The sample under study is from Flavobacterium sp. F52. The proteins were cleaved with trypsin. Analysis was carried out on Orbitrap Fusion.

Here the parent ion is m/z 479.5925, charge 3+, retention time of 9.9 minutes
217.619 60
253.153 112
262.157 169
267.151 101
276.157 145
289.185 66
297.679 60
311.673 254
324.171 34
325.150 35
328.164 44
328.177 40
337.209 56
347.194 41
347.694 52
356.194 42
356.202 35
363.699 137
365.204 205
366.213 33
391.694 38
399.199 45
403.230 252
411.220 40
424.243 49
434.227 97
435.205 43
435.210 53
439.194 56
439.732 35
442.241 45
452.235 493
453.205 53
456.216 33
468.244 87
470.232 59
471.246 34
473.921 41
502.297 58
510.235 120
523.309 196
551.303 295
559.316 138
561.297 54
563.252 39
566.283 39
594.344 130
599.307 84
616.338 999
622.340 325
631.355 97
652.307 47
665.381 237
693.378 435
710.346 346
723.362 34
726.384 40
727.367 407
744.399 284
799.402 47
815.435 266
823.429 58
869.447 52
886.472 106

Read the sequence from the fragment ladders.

A precursor at m/z 479.5925 with charge 3+ means a neutral mass of 1435.756 Da.

With water plus a proton (19.018) as the starting point, the y ladder from the C-terminus reads:
y(n) 289.185: +270.167 = a gap that this step does not resolve
y(n) 403.230: +114.045 = N
y(n) 502.297: +99.067 = V
y(n) 559.316: +57.019 = G
y(n) 616.338: +57.022 = G
y(n) 744.399: +128.061 = Q
y(n) 815.435: +71.036 = A
y(n) 886.472: +71.037 = A
The last y ion falls 550.29 short of MH+, which corresponds to a gap that this step does not resolve

b ladder from the N-terminus, baseline proton = 1.007:
b(n) 365.204: +364.197 = a gap that this step does not resolve
b(n) 452.235: +87.031 = S
b(n) 551.303: +99.068 = V
b(n) 622.340: +71.037 = A
b(n) 693.378: +71.038 = A

Partial sequence: (364.197 Da)SVAAQGGVN(270.167 Da).

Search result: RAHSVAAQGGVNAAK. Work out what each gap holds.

364.197 Da is RAH, whose residues add up to 364.197.
270.167 Da is AAK, whose residues add up to 270.169.
The whole peptide comes to 1435.764 Da, against 1435.756 measured.

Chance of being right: 0.99
Labelled peaks: y3 289.185; y4 403.230; y5 502.297; y6 559.316; y7 616.338; y8 744.399; y9 815.435; y10 886.472; b3 365.204; b4 452.235; b5 551.303; b5²⁺ 276.157; b6 622.340; b6²⁺ 311.673; b7 693.378; b7²⁺ 347.194; b8²⁺ 411.220; b9²⁺ 439.732; b10²⁺ 468.244; y7-NH3 599.307; y8-NH3 727.367; y10-NH3 869.447; b4-H2O 434.227; b4-NH3 435.210; b4-H2O²⁺ 217.619; b5-H2O²⁺ 267.151; b12-NH3²⁺ 566.283; a3 337.209; a4 424.243; a5 523.309; a6 594.344; a7 665.381; p-NH3³⁺ 473.921; VNAA internal 356.194